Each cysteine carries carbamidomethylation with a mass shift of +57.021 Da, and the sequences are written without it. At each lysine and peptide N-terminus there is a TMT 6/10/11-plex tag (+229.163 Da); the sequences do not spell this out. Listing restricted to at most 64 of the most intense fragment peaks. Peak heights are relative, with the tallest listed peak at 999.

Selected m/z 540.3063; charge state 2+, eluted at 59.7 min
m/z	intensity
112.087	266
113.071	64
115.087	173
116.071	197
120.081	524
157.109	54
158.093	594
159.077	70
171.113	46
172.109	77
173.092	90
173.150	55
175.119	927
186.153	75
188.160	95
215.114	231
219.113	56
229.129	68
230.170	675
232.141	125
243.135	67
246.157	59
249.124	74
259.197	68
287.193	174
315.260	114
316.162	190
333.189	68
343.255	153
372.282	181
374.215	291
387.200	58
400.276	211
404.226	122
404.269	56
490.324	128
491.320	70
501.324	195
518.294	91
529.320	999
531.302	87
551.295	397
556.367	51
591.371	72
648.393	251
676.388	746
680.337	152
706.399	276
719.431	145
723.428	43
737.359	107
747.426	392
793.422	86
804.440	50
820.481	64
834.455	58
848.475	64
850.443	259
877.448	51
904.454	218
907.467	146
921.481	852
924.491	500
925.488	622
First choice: GLEFATGR, firm
Molecular formula: C45[13C]4H79N12[15N]O14 | Calculated mass: 1078.5974 Da | Precursor mass error: +0.6 ppm | Bond coverage: 7 of 7 | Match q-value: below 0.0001 | Species: Drosophila melanogaster | Observed mass: 1078.598 Da | Order taken from the database: none
Peak annotations: 175.119 -> y1 +R | 232.141 -> y2 +G | 333.189 -> y3 +T | 404.226 -> y4 +A | 551.295 -> y5 +F | 680.337 -> y6 +E | 793.422 -> y7 +L | 287.193 -> b1 +G | 400.276 -> b2 +L | 529.320 -> b3 +E | 676.388 -> b4 +F | 747.426 -> b5 +A | 848.475 -> b6 +T | 157.109 -> y1-H2O | 158.093 -> y1-NH3 | 215.114 -> y2-NH3 | 316.162 -> y3-NH3 | 387.200 -> y4-NH3 | 259.197 -> a1 | 372.282 -> a2 | 501.324 -> a3 | 648.393 -> a4 | 719.431 -> a5 | 820.481 -> a6 | 531.302 -> prec-H2O++ | 159.077 -> int(TG) | 173.092 -> int(AT) | 219.113 -> int(FA) | 243.135 -> int(LE) | 112.087 -> imm. R-NH3 | 120.081 -> imm. F | 230.170 -> intact tag

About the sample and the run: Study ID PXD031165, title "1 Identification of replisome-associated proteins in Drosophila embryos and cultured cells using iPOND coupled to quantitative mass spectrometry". The analysed material came from Drosophila melanogaster. Experimental condition: extract: iPOND streptavidin pull-down of EdU-labelled nascent chromatin; multiplexed conditions: EdU pulse and thymidine chase replicates. Digestion was done with trypsin. Tandem mass spectra were obtained by HCD.